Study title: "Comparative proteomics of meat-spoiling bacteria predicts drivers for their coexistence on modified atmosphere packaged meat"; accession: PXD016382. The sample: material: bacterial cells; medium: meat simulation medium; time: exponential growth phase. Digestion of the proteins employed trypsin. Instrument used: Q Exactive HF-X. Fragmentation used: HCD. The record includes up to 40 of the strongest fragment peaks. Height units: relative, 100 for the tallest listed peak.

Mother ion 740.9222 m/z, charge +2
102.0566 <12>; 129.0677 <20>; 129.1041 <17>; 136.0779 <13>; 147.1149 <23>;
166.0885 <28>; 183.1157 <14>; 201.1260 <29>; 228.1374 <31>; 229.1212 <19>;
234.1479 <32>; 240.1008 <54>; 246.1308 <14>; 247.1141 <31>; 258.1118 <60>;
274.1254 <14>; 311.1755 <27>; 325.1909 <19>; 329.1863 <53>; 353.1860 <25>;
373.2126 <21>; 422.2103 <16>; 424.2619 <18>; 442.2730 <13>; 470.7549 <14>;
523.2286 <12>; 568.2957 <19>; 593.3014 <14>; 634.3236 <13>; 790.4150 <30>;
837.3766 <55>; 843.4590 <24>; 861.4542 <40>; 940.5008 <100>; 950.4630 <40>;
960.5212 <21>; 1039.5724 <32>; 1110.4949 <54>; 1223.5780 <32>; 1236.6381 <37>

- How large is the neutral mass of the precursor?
  1479.830 Da, which is the difference m/z − 1.00728 multiplied by 2.

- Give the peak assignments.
  - 102.06: imm. E
- 129.10: y1-18
- 136.08: imm. Y
- 147.11: y1
- 228.14: b2
- 311.18: b3-18
- 329.19: b3
- 373.21: y3
- 424.26: b4-18
- 442.27: b4
- 470.75: y8^2
- 568.30: internal-PHIGY
- 593.30: y5
- 940.50: y8
- 1039.57: y9

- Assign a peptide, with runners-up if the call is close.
  LNTIVPHIGYPEK
How sure: 0.99
Apparently also in the isolation window: VM[Oxidation]FEVAGVSEATAR/2 at m/z 741.88, with b2 247.11, b4 523.23, y6 634.32, y8 790.42, y9 861.45, y10 960.52, y12 1236.64